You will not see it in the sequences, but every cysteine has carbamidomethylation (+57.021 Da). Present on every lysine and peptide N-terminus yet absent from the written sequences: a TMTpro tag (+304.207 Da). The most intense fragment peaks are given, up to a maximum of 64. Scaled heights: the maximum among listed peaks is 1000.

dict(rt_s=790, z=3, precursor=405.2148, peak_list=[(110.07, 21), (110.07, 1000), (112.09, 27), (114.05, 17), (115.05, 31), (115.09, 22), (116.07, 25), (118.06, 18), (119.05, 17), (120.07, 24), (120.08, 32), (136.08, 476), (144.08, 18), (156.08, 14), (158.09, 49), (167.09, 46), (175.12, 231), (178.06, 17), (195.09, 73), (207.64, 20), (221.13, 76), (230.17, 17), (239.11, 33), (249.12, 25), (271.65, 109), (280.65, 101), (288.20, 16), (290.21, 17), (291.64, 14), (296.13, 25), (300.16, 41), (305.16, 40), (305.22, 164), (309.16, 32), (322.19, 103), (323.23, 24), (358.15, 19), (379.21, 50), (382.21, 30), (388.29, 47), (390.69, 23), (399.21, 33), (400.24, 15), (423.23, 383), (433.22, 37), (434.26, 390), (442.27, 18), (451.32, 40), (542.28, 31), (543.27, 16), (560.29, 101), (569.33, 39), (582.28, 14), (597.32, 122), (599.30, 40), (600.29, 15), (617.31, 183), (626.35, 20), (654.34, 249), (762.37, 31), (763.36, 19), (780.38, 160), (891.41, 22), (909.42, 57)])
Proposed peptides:
1. EYGHTFR [99%]
PTMs: only the fixed ones; Chemical formula: C49[13C]7H81N13[15N]2O15; Error: +1.1 ppm; Share of listed intensity explained: 87%; Bonds covered: 6 of 6; Measured neutral mass: 1212.623 Da
Labelled peaks: 110.07 = imm. H | 136.08 = imm. Y | 434.26 = b1+ | 423.23 = y3+ | 654.34 = b3+ | 175.12 = y1+ | 617.31 = y5+ | 305.22 = tag ion | 780.38 = y6+ | 597.32 = b2+ | 271.65 = y4-H2O++ | 322.19 = y2+ | 280.65 = y4++ | 560.29 = y4+ | 221.13 = int. TF-CO | 195.09 = int. GH | 158.09 = y1-NH3+ | 167.09 = int. GH-CO | 300.16 = y5-H2O++ | 305.16 = y2-NH3+ | 599.30 = y5-H2O+ | 569.33 = a2+ | 239.11 = int. HT | 399.21 = parent-H2O+++ | 120.08 = imm. F | 309.16 = y5++ | 762.37 = y6-H2O+ | 542.28 = y4-H2O+ | 112.09 = imm. R-NH3 | 249.12 = int. TF | 296.13 = int. GHT | 390.69 = y6++ | 626.35 = a3+ | 358.15 = int. YGH | 763.36 = y6-NH3+ | 543.27 = y4-NH3+ | 600.29 = y5-NH3+

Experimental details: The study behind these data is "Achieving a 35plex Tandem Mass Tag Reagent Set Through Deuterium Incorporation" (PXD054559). Origin (species): Homo sapiens. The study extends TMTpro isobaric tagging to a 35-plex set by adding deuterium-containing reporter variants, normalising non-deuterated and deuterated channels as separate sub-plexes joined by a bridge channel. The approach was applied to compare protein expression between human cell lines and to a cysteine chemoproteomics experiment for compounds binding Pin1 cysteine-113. Sample details: material: cells. Proteins were proteolysed with trypsin. The peptide ions were fragmented by HCD.